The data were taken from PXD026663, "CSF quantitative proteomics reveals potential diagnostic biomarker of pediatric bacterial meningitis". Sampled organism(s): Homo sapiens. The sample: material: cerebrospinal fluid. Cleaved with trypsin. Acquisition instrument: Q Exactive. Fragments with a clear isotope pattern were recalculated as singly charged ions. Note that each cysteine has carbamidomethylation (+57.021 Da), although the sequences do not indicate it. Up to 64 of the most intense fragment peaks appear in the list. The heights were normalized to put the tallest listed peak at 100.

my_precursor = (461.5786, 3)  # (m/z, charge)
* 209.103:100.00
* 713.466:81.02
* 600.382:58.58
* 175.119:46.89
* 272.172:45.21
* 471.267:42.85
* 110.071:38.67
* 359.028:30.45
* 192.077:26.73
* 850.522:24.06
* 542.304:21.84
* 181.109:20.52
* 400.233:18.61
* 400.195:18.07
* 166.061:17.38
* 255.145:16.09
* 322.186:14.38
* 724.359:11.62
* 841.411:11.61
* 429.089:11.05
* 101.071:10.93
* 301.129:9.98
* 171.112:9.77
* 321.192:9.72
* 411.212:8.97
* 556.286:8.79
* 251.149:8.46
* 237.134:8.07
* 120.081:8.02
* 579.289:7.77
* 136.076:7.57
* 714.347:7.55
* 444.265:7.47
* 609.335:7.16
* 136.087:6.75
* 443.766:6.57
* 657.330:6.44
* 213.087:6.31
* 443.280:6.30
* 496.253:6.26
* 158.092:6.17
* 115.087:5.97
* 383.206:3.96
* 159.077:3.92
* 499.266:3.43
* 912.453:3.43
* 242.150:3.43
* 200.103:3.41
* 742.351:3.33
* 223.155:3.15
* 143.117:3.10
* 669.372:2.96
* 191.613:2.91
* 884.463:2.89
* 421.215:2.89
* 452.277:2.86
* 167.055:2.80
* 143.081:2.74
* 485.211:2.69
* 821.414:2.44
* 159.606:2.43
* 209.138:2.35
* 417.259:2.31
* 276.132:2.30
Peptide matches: {"VYHVGLGDAAQPR": "99%"}
Modified residues: none
Calculated mass: 1381.7102 Da
Error: +2.7 ppm
Matched intensity: 37%
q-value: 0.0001
Species: Homo sapiens
Precursor neutral mass: 1381.714 Da
Explained peaks: 101.071 is Imm-Q, 110.071 is Imm-H, 136.076 is Imm-Y, 158.092 is y1-NH3+, 175.119 is y1+, 255.145 is y2-NH3+, 272.172 is y2+, 383.206 is y3-NH3+, 400.195 is b3+, 400.233 is y3+, 421.215 is b8++, 471.267 is y4+, 499.266 is b4+, 542.304 is y5+, 556.286 is b5+, 657.330 is y6+, 669.372 is b6+, 714.347 is y7+, 841.411 is b8+, 884.463 is y9+, 912.453 is b9+